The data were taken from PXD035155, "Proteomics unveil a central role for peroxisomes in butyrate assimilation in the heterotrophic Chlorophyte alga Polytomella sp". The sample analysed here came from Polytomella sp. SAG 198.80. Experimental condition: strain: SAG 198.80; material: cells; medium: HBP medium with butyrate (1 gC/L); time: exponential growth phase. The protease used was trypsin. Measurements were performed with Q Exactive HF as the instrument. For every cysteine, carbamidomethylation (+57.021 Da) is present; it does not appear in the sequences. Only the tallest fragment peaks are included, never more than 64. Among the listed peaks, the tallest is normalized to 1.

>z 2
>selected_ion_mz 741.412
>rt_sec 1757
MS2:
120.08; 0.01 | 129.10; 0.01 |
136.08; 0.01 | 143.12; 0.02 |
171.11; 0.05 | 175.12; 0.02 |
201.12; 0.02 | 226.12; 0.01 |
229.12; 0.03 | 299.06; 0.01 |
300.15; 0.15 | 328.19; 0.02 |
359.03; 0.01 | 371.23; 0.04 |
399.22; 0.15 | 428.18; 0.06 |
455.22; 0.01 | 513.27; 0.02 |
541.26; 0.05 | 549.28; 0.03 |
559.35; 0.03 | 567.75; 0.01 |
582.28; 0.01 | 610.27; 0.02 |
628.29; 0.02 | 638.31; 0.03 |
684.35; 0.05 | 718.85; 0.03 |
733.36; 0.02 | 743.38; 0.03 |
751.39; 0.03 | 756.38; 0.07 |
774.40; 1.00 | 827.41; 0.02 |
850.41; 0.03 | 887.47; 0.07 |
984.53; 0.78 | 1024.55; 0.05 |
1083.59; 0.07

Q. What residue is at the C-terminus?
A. Lysine (K)

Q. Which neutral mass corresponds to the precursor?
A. 1480.809 Da, calculated as (m/z − 1.00728) × 2.

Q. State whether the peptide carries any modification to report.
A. No modifications to list.

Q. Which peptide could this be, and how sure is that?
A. AVEVVPIPQSDLSK
Estimated probability: 99%

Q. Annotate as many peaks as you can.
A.
| m/z | ion |
|---|---|
| 549.28 | y5 |
| 774.40 | y7 |
| 887.47 | y8 |
| 984.53 | y9 |
| 1083.59 | y10 |
| 171.11 | b2 |
| 300.15 | b3 |
| 399.22 | b4 |
| 129.10 | y1-H2O |
| 756.38 | y7-H2O |
| 143.12 | a2 |
| 371.23 | a4 |
| 201.12 | int(LS) |
| 226.12 | int(PQ) |
| 229.12 | int(VE) |
| 328.19 | int(VEV) |
| 428.18 | int(PQSD) |
| 541.26 | int(PQSDL) |
| 628.29 | int(PQSDLS) |
| 638.31 | int(PIPQSD) |

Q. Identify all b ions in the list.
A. b2, b3 and b4.

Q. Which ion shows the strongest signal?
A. m/z 774.40 = y7; the last 7 residues (PQSDLSK), charge 1+.

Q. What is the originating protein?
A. Uncharacterized protein (PPAR00522_LOCUS17148, A0A7S0VE09, Polytomella parva), residues 78 to 91.

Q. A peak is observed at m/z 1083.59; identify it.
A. m/z 1083.59: y10, the last 10 residues (VPIPQSDLSK), charge 1+.